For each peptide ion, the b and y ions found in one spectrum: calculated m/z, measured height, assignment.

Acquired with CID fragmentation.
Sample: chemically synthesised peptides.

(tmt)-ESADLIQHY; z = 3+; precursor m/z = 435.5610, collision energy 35
182.0812	400	y1
280.6450	411	y4^2
319.1401	144	y2
337.1870	300	y5^2
359.2128	322	b1
394.7005	200	y6^2
446.2448	56	b2
447.1987	666	y3
517.2819	67	b3
560.2827	721	y4
562.3009	999	b8^2
632.3089	189	b4
673.3668	166	y5
745.3929	211	b5
788.3937	11	y6
858.4770	11	b6

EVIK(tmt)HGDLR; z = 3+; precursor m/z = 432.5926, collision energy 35
175.1190	120	y1
202.1186	10	y3^2
229.1183	60	b2
230.6293	130	y4^2
288.2030	999	y2
299.1588	140	y5^2
342.2024	30	b3
350.2338	20	b4^2
403.2299	150	y3
418.7632	220	b5^2
447.2740	30	b6^2
460.2514	240	y4
477.7878	300	y6^2
504.7874	569	b7^2
534.3298	110	y7^2
561.3295	90	b8^2
583.8640	20	y8^2
597.3104	200	y5
699.4603	50	b4

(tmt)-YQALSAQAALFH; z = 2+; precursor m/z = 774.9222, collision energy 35
303.1452	340	y2
393.2336	64	b1
416.2292	128	y3
487.2664	170	y4
521.2921	128	b2
558.3035	128	y5
592.3292	234	b3
686.3621	21	y6
705.4133	595	b4
757.3992	43	y7
792.4453	255	b5
844.4312	85	y8
863.4824	213	b6
957.5153	43	y9
991.5410	340	b7
1028.5524	43	y10
1062.5781	340	b8
1133.6152	787	b9
1156.6110	43	y11
1246.6993	999	b10
1393.7677	850	b11

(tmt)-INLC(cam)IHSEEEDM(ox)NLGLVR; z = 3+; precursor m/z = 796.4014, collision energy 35
343.2543	91	b1
387.2714	91	y3
444.2929	454	y4
457.2972	91	b2
490.7811	272	b6^2
534.2971	636	b7^2
557.3770	182	y5
570.3813	182	b3
598.8184	726	b8^2
663.3397	726	b9^2
671.4199	182	y6
727.8610	272	b10^2
730.4119	636	b4
772.8541	363	y13^2
785.3745	818	b11^2
818.4553	454	y7
843.4960	999	b5
858.8922	182	b12^2
915.9136	272	b13^2
933.4822	454	y8
972.4556	454	b14^2
980.5549	272	b6
1000.9664	272	b15^2
1022.9750	91	y17^2
1057.5084	363	b16^2
1062.5248	363	y9
1107.0426	454	b17^2
1191.5674	363	y10
1320.6100	272	y11
1407.6421	363	y12

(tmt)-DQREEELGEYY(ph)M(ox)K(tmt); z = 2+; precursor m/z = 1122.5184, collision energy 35
345.1971	529	b1
376.2757	190	y1
473.2557	80	b2
508.7459	30	b6^2
523.3112	30	y2
614.7798	10	y7^2
629.3568	230	b3
679.3011	10	y8^2
739.8517	50	b10^2
758.3994	320	b4
766.3408	70	y3
861.3665	160	b11^2
886.3942	80	y11^2
887.4420	839	b5
929.4041	350	y4
934.8842	40	b12^2
950.4235	410	y12^2
1016.4846	999	b6
1058.4468	629	y5
1115.4681	30	y6
1129.5687	260	b7
1186.5901	150	b8
1228.5522	519	y7
1315.6327	769	b9
1357.5948	170	y8
1478.6960	190	b10
1486.6375	110	y9
1615.6801	70	y10
1721.7257	150	b11
1771.7811	70	y11
1868.7611	90	b12
1899.8397	90	y12

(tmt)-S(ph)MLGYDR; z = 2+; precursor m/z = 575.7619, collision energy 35
175.1190	579	y1
255.6190	100	y4^2
290.1459	90	y2
312.1610	10	y5^2
377.6812	170	y6^2
397.1686	400	b1
453.2092	190	y3
510.2307	959	y4
528.2090	629	b2
623.3148	400	y5
641.2931	739	b3
698.3146	250	b4
754.3552	779	y6
861.3779	260	b5
976.4048	999	b6

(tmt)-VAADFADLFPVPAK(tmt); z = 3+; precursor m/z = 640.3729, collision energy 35
272.6864	268	y3^2
370.7470	447	y5^2
376.2757	89	y1
400.2757	15	b2
444.2812	179	y6^2
447.3128	60	y2
471.3128	30	b3
500.8233	15	y7^2
544.3656	701	y3
740.4868	999	y5
804.4453	15	b6
887.5552	45	y6
919.4723	134	b7
1032.5563	194	b8
1179.6248	313	b9
1375.7460	30	b11